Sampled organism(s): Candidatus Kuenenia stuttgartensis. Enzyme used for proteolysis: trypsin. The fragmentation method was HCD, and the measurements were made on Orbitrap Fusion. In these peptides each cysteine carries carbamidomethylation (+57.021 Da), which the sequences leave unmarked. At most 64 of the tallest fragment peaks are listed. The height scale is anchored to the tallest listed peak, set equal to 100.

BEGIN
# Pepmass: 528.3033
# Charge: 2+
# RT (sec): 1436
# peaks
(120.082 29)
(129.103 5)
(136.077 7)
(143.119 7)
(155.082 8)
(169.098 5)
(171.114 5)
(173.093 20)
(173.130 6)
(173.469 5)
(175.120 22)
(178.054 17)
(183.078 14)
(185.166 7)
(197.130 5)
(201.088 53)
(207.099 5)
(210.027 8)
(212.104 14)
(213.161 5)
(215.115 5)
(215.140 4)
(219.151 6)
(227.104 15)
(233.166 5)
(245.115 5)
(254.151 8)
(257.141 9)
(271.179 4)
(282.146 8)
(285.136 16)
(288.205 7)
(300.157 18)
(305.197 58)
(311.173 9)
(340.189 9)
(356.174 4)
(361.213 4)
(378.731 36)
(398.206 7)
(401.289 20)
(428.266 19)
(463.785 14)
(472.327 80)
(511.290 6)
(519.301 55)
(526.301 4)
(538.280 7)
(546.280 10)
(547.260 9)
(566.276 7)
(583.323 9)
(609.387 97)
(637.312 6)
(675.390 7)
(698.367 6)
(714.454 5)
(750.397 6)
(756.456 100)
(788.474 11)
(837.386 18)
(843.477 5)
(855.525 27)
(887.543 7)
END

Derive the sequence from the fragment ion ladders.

A neutral mass of 1054.592 Da follows from the precursor at m/z 528.3033 with charge 2+.

We read the y series from the C-terminus, starting from water plus a proton (19.018):
y1 175.120: +156.102 = R
y2 288.205: +113.085 = L/I
y3 401.289: +113.084 = L/I
y4 472.327: +71.038 = A
y5 609.387: +137.060 = H
y6 756.456: +147.069 = F
y7 855.525: +99.069 = V
Difference between MH+ and the last y ion: 200.07 = a gap (could be A + E, in either order)

Start at 1.007 (a proton) and follow the b series from the N-terminus:
b2 201.088: +200.081 = a gap (could be A + E, in either order)
b3 300.157: +99.069 = V

Putting the steps together: <200.081>VFHALLR. This is not a full sequence. Any L could be I.

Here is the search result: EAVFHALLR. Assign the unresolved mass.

The gap of 200.081 is EA, calculated 200.080.
Whole peptide: calculated 1054.592 Da, measured 1054.592.

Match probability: 99%
What each peak is: 120.082 [imm. F] | 143.119 [internal AV-CO] | 171.114 [internal AV] | 173.093 [a(2)] | 175.120 [y(1)] | 183.078 [b(2)-H2O] | 201.088 [b(2)] | 257.141 [internal FH-CO] | 271.179 [y(2)-NH3] | 282.146 [b(3)-H2O] | 285.136 [internal FH] | 288.205 [y(2)] | 300.157 [b(3)] | 305.197 [y(5)++] | 356.174 [internal FHA] | 378.731 [y(6)++] | 401.289 [y(3)] | 428.266 [y(7)++] | 463.785 [y(8)++] | 472.327 [y(4)] | 519.301 [precursor-H2O++] | 566.276 [b(5)-H2O] | 609.387 [y(5)] | 637.312 [b(6)-H2O] | 750.397 [b(7)-H2O] | 756.456 [y(6)] | 855.525 [y(7)]